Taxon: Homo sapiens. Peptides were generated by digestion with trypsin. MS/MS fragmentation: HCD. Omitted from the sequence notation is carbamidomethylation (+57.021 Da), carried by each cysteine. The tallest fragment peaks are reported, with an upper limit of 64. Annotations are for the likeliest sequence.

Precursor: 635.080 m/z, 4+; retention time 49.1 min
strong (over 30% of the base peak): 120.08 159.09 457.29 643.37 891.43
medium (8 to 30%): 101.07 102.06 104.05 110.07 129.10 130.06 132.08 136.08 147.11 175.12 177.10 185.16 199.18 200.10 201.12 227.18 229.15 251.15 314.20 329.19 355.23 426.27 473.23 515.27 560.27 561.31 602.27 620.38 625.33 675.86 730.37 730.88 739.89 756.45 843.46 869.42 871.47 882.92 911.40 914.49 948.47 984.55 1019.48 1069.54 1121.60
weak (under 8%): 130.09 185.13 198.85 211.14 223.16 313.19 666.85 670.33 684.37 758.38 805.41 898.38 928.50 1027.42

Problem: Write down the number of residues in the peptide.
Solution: A total of 22 residues.

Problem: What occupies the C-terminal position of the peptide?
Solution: The residue is lysine (K).

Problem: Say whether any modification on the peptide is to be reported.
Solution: None.

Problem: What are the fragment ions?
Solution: 147.11 [y1], 457.29 [y4], 229.15 [y4++], 643.37 [y5], 756.45 [y6], 928.50 [y8], 758.38 [b7], 871.47 [b8], 984.55 [b9], 1121.60 [b10], 561.31 [b10++], 625.33 [b11++], 675.86 [b12++], 739.89 [b13++], 805.41 [b14++], 891.43 [b16++], 129.10 [y1-H2O], 130.09 [y1-NH3], 666.85 [b12-H2O++], 730.88 [b13-H2O++], 882.92 [b16-NH3++], 199.18 [int(LL-CO)], 201.12 [int(TV)], 223.16 [int(LH-CO)], 227.18 [int(LL)], 251.15 [int(LH)], 101.07 [immonium Q], 102.06 [immonium E], 104.05 [immonium M], 110.07 [immonium H], 159.09 [immonium W]

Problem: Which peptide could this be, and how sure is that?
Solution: RETVGQSLLHQTQMGDIWPGRK, 99%

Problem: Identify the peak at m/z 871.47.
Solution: What appears at m/z 871.47 is b8, namely the first 8 residues (RETVGQSL), charge 1+.

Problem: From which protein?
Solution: Synaptotagmin-like protein 4 (SYTL4, Q96C24), residues 149 to 170.

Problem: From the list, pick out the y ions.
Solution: y1, y4, y5, y6 and y8.